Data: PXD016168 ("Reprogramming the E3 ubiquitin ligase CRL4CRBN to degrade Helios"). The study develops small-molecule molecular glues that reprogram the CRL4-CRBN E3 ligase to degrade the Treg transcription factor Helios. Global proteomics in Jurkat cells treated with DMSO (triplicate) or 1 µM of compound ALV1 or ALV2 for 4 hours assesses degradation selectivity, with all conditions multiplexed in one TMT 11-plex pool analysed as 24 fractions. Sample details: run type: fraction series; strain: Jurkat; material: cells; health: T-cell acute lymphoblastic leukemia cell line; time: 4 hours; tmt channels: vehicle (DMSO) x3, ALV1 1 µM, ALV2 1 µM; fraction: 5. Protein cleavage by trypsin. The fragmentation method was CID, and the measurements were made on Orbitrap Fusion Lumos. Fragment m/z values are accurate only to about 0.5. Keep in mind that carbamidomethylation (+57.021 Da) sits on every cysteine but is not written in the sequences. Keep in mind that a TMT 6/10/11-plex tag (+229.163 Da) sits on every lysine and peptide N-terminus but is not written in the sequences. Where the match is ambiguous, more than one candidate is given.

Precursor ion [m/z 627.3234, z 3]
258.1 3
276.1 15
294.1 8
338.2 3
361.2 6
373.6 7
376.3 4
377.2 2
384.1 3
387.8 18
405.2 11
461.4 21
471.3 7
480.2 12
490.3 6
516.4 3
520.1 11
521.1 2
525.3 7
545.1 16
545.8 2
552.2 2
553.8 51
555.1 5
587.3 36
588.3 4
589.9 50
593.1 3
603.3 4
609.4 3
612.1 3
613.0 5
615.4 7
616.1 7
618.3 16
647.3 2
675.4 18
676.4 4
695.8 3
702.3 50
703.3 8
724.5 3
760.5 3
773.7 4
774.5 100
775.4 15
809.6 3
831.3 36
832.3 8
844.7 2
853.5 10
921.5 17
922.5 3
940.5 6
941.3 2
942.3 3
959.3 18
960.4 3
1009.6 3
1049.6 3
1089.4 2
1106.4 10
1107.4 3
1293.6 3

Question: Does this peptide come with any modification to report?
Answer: No, nothing to report.

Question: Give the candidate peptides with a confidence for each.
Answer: FLQGVFQEDPEWR - 99%

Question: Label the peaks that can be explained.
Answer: b5 774.5; y8(2+) 553.8; b8(2+) 589.9; y5 702.3; y6 831.3; y4 587.3; b6(2+) 461.4; b4 675.4; y7 959.3; b5(2+) 387.8; b6 921.5; b3 618.3; b5 M+1 775.4; y7(2+) 480.2; b12(2+) 853.5; y8 1106.4; y4(2+) 294.1; y6 M+1 832.3; y5 M+1 703.3; b7(2+) 525.3; y2 361.2; y4 M+1 588.3; b4 M+1 676.4; y9(2+) 603.3; b11(2+) 760.5; y8 M+1 1107.4; b6 M+1 922.5; y7 M+1 960.4; b9 1293.6; b7 1049.6; b7-H2O(2+) 516.4; y8-NH3 1089.4

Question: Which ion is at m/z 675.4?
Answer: The ion b4 gives the peak at m/z 675.4; it corresponds to the first 4 residues (FLQG), charge 1+.

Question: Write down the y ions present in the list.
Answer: y2, y4, y5, y6, y7, y8 and y9.

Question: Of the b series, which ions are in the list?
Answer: b3, b4, b5, b6, b7, b8, b9, b11 and b12.

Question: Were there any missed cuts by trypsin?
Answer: Missed cleavages: none.